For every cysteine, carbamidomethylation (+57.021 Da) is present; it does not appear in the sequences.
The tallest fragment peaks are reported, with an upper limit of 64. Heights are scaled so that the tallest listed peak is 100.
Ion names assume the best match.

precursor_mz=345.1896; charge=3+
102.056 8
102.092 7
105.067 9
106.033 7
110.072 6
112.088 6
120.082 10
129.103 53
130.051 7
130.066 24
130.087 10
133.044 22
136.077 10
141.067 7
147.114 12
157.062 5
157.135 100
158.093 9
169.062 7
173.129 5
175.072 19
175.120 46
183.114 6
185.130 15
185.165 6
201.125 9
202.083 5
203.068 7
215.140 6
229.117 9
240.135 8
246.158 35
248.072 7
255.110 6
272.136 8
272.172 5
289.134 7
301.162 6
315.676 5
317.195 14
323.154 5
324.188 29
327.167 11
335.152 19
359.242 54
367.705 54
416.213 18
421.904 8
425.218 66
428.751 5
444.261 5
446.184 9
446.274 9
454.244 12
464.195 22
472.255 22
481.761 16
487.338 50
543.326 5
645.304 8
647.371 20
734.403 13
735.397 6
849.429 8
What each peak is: y1 = 175.120, y2 = 246.158, y3 = 359.242, y4 = 487.338, y5 = 647.371, y5²⁺ = 324.188, y6 = 734.403, y6²⁺ = 367.705, y7 = 849.429, y7²⁺ = 425.218, y8²⁺ = 481.761, b2 = 185.130, y1-NH3 = 158.093, y5-NH3²⁺ = 315.676, y7-H2O²⁺ = 416.213, a2 = 157.135, internal DS-CO = 175.072, internal DS = 203.068, internal SC = 248.072, internal CK = 289.134, R-NH3 immonium = 112.088, C(cam) immonium = 133.044
Rank 1: ALDSCKIAR, probability 0.99
PTMs: only the fixed ones | Mass error: +8.1 ppm | Intensity explained: 59% | Bonds covered: 8 of 8 | From protein: Microsomal triglyceride transfer protein large subunit (MTTP, P55157) | Protein positions: 190-198 | Organism: Homo sapiens | Stretches of unproven order: none

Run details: Biological source: Homo sapiens. Recorded for this sample: method: Q Exactive, LC-MS/MS. Digest: trypsin. The fragments were produced by HCD.